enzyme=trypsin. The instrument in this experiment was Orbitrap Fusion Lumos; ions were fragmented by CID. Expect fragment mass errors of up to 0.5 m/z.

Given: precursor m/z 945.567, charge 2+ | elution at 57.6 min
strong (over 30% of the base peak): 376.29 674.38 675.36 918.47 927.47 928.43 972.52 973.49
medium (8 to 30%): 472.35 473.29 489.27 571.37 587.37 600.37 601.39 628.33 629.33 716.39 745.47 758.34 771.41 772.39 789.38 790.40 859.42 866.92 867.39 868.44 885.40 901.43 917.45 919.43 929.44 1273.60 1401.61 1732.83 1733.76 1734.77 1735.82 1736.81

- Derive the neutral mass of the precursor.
  (m/z − 1.00728) × 2 = 1889.119 Da.

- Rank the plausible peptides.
  (tmt)-K(tmt)ESDLNGAQIK(tmt) (prob. 99%)

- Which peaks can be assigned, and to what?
  y_1+ 376.29, y_2+ 489.27, y_5+ 745.47, y_6+ 859.42, y_7+ 972.52, b_1+ 587.37, b_2+ 716.39, b_4+ 918.47, b_8+ 1273.60, b_9+ 1401.61, y_2-NH3+ 472.35, y_3-NH3+ 600.37, b_4-NH3+ 901.43, b_4+ 13C 919.43, y_7+ 13C 973.49

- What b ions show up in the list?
  b1, b2, b4, b8 and b9.